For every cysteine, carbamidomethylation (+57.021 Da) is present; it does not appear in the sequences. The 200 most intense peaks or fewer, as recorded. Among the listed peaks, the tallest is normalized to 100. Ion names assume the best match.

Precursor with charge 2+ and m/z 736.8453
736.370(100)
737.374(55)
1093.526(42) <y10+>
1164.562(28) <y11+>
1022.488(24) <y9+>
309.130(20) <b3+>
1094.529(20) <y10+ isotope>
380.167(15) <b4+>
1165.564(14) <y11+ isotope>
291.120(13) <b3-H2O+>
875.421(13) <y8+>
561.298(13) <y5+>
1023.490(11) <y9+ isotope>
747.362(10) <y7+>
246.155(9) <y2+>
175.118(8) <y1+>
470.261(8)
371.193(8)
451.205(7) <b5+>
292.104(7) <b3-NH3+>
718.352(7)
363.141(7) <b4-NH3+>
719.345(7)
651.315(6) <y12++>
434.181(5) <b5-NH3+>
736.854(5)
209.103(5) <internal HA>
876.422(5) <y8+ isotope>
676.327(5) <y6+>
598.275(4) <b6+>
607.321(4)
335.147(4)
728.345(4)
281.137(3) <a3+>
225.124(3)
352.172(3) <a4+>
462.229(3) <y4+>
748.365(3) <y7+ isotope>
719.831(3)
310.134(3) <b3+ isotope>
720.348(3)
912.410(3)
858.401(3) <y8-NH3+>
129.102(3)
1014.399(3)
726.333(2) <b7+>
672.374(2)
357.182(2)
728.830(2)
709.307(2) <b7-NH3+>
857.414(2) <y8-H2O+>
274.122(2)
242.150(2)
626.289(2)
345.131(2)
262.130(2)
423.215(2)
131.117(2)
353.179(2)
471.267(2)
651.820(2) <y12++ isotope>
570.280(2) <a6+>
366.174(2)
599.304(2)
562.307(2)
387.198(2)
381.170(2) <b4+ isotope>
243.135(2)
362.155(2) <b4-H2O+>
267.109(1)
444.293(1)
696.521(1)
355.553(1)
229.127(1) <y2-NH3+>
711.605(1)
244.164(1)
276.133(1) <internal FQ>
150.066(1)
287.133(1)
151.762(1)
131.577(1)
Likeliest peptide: GNHAAFQADVSEAR, 99%
Error: -3.0 ppm
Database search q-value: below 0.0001
Protein match: (3R)-3-hydroxyacyl-CoA dehydrogenase (HSD17B8, Q92506)
Protein positions: 67-80
Protein's organism: Homo sapiens
Neutral mass: 1471.676 Da

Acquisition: Species: Homo sapiens. The sample: material: retinal pigment epithelium, organelle-enriched fraction; clinical group: early AMD (Minnesota Grading System stage 2). Protein cleavage by trypsin. Analysis was carried out on Orbitrap Fusion Lumos.